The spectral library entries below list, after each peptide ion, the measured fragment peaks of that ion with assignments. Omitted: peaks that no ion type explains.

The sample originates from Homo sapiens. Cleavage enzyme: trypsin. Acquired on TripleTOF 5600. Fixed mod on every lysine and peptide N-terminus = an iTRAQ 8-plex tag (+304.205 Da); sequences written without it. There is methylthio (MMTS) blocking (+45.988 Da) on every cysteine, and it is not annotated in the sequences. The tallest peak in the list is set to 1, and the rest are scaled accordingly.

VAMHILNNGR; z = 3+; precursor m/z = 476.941
104.0539[0.043] "imm. M"
110.0717[1.000] "imm. H"
112.0875[0.054] "imm. R-NH3"
158.0910[0.112] "y1-NH3"
175.1183[0.164] "y1"
305.2109[0.231] "whole tag"
329.1576[0.042] "y3-NH3"
376.2853[0.050] "a1"
404.2791[0.349] "b1"
443.2032[0.043] "y4-NH3"
460.2253[0.133] "y4"
475.3170[0.452] "b2"
556.2910[0.046] "y5-NH3"
573.3104[0.486] "y5"
578.3619[0.095] "a3"
606.3542[0.297] "b3"
686.3922[0.325] "y6"
743.4211[0.069] "b4"
823.4642[0.053] "y7"
Match confidence: near certain

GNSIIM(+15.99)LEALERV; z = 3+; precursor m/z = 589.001
102.0539[0.111] "imm. E"
274.1888[0.144] "y2"
362.2396[0.200] "b1"
476.2785[0.464] "b2"
535.3132[0.183] "a3"
545.3041[0.326] "y9²⁺"
563.3068[1.000] "b3"
570.3329[0.116] "y5-NH3"
587.3469[0.626] "y5"
658.3787[0.235] "b4-H2O"
676.3894[0.747] "b4"
716.3921[0.517] "y6"
789.4660[0.421] "b5"
829.4834[0.202] "y7"
912.5209[0.243] "y8-CH4SO"
Match confidence: near certain

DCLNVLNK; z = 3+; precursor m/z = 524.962
305.2087[0.205] "whole tag"
420.2357[0.382] "b1"
451.3148[1.000] "y1"
541.2415[0.065] "a2"
548.3289[0.076] "y2-NH3"
565.3590[0.442] "y2"
569.2368[0.411] "b2"
654.3176[0.057] "a3"
678.4487[0.196] "y3"
682.3221[0.163] "b3"
796.3605[0.928] "b4"
895.4253[0.119] "b5"
1008.5046[0.047] "b6"
Match confidence: near certain